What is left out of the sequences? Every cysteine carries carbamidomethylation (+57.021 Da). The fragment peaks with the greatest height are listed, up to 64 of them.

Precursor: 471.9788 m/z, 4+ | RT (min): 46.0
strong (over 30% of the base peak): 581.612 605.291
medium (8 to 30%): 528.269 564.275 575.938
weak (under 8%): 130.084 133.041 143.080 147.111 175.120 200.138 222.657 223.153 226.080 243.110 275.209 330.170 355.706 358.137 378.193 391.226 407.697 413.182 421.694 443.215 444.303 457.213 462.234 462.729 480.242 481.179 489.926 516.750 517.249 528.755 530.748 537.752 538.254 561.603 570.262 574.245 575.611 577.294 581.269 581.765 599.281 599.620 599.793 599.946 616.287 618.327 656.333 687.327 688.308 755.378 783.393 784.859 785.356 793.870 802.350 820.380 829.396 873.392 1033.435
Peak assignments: y1+ +R (175.120); y3+ +LR (444.303); y3++ (222.657); y5++ +HE (355.706); y6++ +A (391.226); y8++ +DC (528.755); y9++ +A (564.275); y10++ +A (599.793); y11++ +L (656.333); y12+++ +R (489.926); y13+++ +D (528.269); y14+++ +C (581.612); y15+++ +A (605.291); b2+ +AA (143.080); b5+ +CDR (574.245); b6+ +L (687.327); b8+ +AA (829.396); y7-H2O++ (462.234); y7-NH3++ (462.729); y13-NH3++ (783.393)
Putative peptide: AACDRLAADCAHELRR
ID confidence: 0.99
PTMs: only the fixed ones | Molecular formula: C74H125N29O25S2 | Organism: Mus musculus

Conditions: This one is from Mus musculus. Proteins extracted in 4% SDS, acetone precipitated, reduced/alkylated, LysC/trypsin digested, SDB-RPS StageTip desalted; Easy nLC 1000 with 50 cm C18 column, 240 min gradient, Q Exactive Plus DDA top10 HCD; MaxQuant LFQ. Protease for the digest: trypsin. Fragmentation type: HCD.